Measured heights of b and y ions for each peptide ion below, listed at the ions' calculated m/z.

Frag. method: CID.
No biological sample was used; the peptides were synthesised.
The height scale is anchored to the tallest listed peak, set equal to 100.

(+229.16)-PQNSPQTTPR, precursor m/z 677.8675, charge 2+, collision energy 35
<pre>
272.172 | 4 "y2"
373.219 | 2 "y3"
455.282 | 7 "b2"
474.267 | 5 "y4"
569.324 | 11 "b3"
602.326 | 4 "y5"
656.357 | 100 "b4"
699.378 | 13 "y6"
753.409 | 2 "b5"
786.410 | 8 "y7"
881.468 | 10 "b6"
900.453 | 8 "y8"
982.516 | 7 "b7"
1028.512 | 3 "y9"
1083.563 | 13 "b8"
1180.616 | 2 "b9"
</pre>

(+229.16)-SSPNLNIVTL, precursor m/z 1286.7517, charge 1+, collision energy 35
<pre>
404.234 | 5 "b2"
615.330 | 9 "b4"
728.414 | 17 "b5"
842.457 | 65 "b6"
883.525 | 6 "y8"
955.541 | 90 "b7"
970.557 | 3 "y9"
1054.609 | 100 "b8"
1155.657 | 44 "b9"
</pre>

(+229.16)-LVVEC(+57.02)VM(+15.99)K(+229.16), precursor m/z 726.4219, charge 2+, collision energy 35
<pre>
343.254 | 100 "b1"
376.276 | 44 "y1"
442.323 | 92 "b2"
456.230 | 1 "y5²⁺"
505.764 | 3 "y6²⁺"
523.311 | 16 "y2"
541.391 | 63 "b3"
555.298 | 2 "y7²⁺"
622.380 | 13 "y3"
670.434 | 69 "b4"
782.410 | 37 "y4"
830.464 | 37 "b5"
911.453 | 41 "y5"
929.533 | 39 "b6"
1010.521 | 52 "y6"
1076.568 | 16 "b7"
1109.590 | 80 "y7"
</pre>

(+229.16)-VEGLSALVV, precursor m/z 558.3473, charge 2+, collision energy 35
<pre>
217.155 | 25 "y2"
786.456 | 12 "b6"
899.540 | 100 "b7"
</pre>

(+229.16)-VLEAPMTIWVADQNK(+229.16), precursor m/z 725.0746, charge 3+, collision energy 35
<pre>
309.692 | 3 "y3²⁺"
329.239 | 5 "b1"
367.206 | 3 "y4²⁺"
376.276 | 68 "y1"
402.724 | 5 "y5²⁺"
442.323 | 5 "b2"
452.258 | 12 "y6²⁺"
490.319 | 90 "y2"
545.298 | 15 "y7²⁺"
571.365 | 18 "b3"
601.840 | 28 "y8²⁺"
618.377 | 45 "y3"
642.402 | 30 "b4"
652.364 | 10 "y9²⁺"
733.404 | 58 "y4"
739.455 | 8 "b5"
766.411 | 10 "y11²⁺"
801.929 | 8 "y12²⁺"
804.441 | 100 "y5"
866.451 | 3 "y13²⁺"
870.496 | 20 "b6"
903.510 | 33 "y6"
922.993 | 5 "y14²⁺"
971.543 | 25 "b7"
1084.627 | 95 "b8"
1089.589 | 18 "y7"
1270.707 | 12 "b9"
1369.775 | 8 "b10"
</pre>

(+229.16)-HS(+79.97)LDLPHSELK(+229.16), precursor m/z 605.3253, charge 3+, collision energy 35
<pre>
367.229 | 4 "b1"
376.276 | 25 "y1"
381.673 | 2 "b4²⁺"
421.750 | 21 "y5²⁺"
438.215 | 5 "b5²⁺"
470.277 | 27 "y6²⁺"
486.741 | 5 "b6²⁺"
489.360 | 19 "y2"
526.819 | 85 "y7²⁺"
534.227 | 8 "b2"
555.271 | 23 "b7²⁺"
584.332 | 100 "y8²⁺"
598.787 | 3 "b8²⁺"
618.402 | 11 "y3"
640.874 | 20 "y9²⁺"
647.312 | 2 "b3"
663.308 | 10 "b9²⁺"
705.434 | 25 "y4"
719.850 | 6 "b10²⁺"
724.373 | 3 "y10²⁺"
762.339 | 26 "b4"
842.493 | 4 "y5"
875.423 | 12 "b5"
939.546 | 3 "y6"
972.475 | 2 "b6"
1052.630 | 8 "y7"
</pre>

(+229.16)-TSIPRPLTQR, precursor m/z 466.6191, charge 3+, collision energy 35
<pre>
175.119 | 16 "y1"
303.178 | 3 "y2"
307.685 | 8 "y5²⁺"
331.218 | 4 "b1"
385.735 | 1 "y6²⁺"
392.748 | 67 "b5²⁺"
404.225 | 9 "y3"
418.250 | 27 "b2"
434.262 | 9 "y7²⁺"
441.274 | 3 "b6²⁺"
490.804 | 3 "y8²⁺"
497.816 | 16 "b7²⁺"
517.309 | 6 "y4"
531.334 | 49 "b3"
534.320 | 19 "y9²⁺"
548.340 | 13 "b8²⁺"
612.369 | 62 "b9²⁺"
614.362 | 100 "y5"
628.387 | 3 "b4"
</pre>

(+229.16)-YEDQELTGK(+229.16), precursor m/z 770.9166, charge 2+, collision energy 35
<pre>
376.276 | 12 "y1"
393.234 | 5 "b1"
433.297 | 13 "y2"
522.276 | 16 "b2"
534.345 | 19 "y3"
637.303 | 100 "b3"
647.429 | 24 "y4"
765.362 | 4 "b4"
776.472 | 2 "y5"
894.404 | 23 "b5"
904.530 | 61 "y6"
1007.488 | 14 "b6"
1019.557 | 20 "y7"
1108.536 | 9 "b7"
1148.600 | 14 "y8"
1165.557 | 5 "b8"
</pre>

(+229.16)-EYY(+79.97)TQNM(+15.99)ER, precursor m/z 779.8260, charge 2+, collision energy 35
<pre>
283.124 | 2 "y4²⁺"
304.162 | 23 "y2"
359.213 | 100 "b1"
397.677 | 3 "y6²⁺"
451.197 | 14 "y3"
519.192 | 4 "y7²⁺"
522.276 | 51 "b2"
565.240 | 33 "y4"
600.723 | 4 "y8²⁺"
693.298 | 31 "y5"
765.306 | 40 "b3"
794.346 | 22 "y6"
866.353 | 27 "b4"
994.412 | 72 "b5"
1037.376 | 30 "y7"
1108.455 | 71 "b6"
1200.439 | 90 "y8"
1255.490 | 18 "b7"
1384.533 | 64 "b8"
</pre>

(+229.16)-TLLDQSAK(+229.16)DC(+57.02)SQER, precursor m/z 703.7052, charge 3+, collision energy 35
<pre>
304.162 | 1 "y2"
331.218 | 9 "b1"
432.220 | 1 "y3"
444.302 | 13 "b2"
519.252 | 3 "y4"
557.386 | 13 "b3"
576.287 | 5 "y7²⁺"
611.806 | 4 "y8²⁺"
655.322 | 6 "y9²⁺"
658.403 | 12 "b8²⁺"
672.413 | 100 "b4"
679.283 | 61 "y5"
715.916 | 61 "b9²⁺"
719.351 | 65 "y10²⁺"
776.865 | 8 "y11²⁺"
794.310 | 9 "y6"
795.932 | 10 "b10²⁺"
800.472 | 6 "b5"
833.407 | 8 "y12²⁺"
839.448 | 5 "b11²⁺"
887.504 | 4 "b6"
889.949 | 15 "y13²⁺"
903.477 | 13 "b12²⁺"
958.541 | 9 "b7"
967.998 | 54 "b13²⁺"
1151.568 | 2 "y7"
</pre>

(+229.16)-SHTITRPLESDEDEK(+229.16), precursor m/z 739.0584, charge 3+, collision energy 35
<pre>
278.158 | 4 "b3²⁺"
317.202 | 15 "b1"
375.198 | 2 "y4²⁺"
376.276 | 35 "y1"
385.224 | 7 "b5²⁺"
454.261 | 13 "b2"
463.274 | 22 "b6²⁺"
476.227 | 13 "y6²⁺"
505.318 | 87 "y2"
511.801 | 2 "b7²⁺"
540.748 | 2 "y7²⁺"
555.309 | 11 "b3"
568.343 | 11 "b8²⁺"
597.290 | 7 "y8²⁺"
620.345 | 28 "y3"
632.864 | 35 "b9²⁺"
645.817 | 17 "y9²⁺"
668.393 | 15 "b4"
676.380 | 11 "b10²⁺"
723.867 | 46 "y10²⁺"
733.894 | 20 "b11²⁺"
749.388 | 50 "y4"
769.441 | 4 "b5"
774.391 | 13 "y11²⁺"
798.415 | 17 "b12²⁺"
830.933 | 15 "y12²⁺"
855.928 | 100 "b13²⁺"
864.415 | 9 "y5"
881.457 | 20 "y13²⁺"
920.450 | 37 "b14²⁺"
925.542 | 9 "b6"
949.987 | 20 "y14²⁺"
951.447 | 30 "y6"
1022.594 | 17 "b7"
1080.489 | 7 "y7"
1264.721 | 4 "b9"
1290.626 | 20 "y9"
1466.780 | 2 "b11"
1710.850 | 4 "b13"
</pre>

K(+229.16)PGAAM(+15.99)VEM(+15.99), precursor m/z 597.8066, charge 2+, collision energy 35
<pre>
295.096 | 6 "y2"
394.164 | 6 "y3"
401.228 | 5 "b6²⁺"
450.762 | 21 "b7²⁺"
455.318 | 26 "b2"
512.339 | 3 "b3"
515.284 | 100 "b8²⁺"
541.200 | 13 "y4"
583.377 | 11 "b4"
612.237 | 3 "y5"
654.414 | 10 "b5"
740.295 | 10 "y7"
801.449 | 12 "b6"
837.348 | 5 "y8"
900.517 | 23 "b7"
1029.560 | 12 "b8"
</pre>